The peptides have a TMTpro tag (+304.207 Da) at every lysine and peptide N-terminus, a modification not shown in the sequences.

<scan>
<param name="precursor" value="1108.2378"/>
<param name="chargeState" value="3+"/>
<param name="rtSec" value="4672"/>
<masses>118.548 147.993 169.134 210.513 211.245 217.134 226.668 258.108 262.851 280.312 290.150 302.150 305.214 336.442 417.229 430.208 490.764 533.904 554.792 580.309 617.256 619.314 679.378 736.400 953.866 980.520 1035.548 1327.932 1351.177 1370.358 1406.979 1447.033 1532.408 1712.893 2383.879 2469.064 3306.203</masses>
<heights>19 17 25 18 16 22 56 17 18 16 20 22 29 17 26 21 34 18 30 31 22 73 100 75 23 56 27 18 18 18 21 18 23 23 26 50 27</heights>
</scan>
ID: GSMVGPFQEAAFALPVSGM[Oxidation]DKPVFTD
Probability: 0.60
Explained peaks: int AAF 290.15, int GPF 302.15, cleaved tag 305.21, int GPFQ 430.21, y7-NH3++ 554.79, b3+ 580.31, b4+ 679.38, b5+ 736.40, b7+ 980.52

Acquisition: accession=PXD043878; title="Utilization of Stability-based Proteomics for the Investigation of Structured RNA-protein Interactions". Source species: Homo sapiens. Recorded for this sample: strain: LNCaP; material: nuclear lysate. The sample was digested using trypsin. Spectra were recorded on Orbitrap Exploris 480 using HCD fragmentation.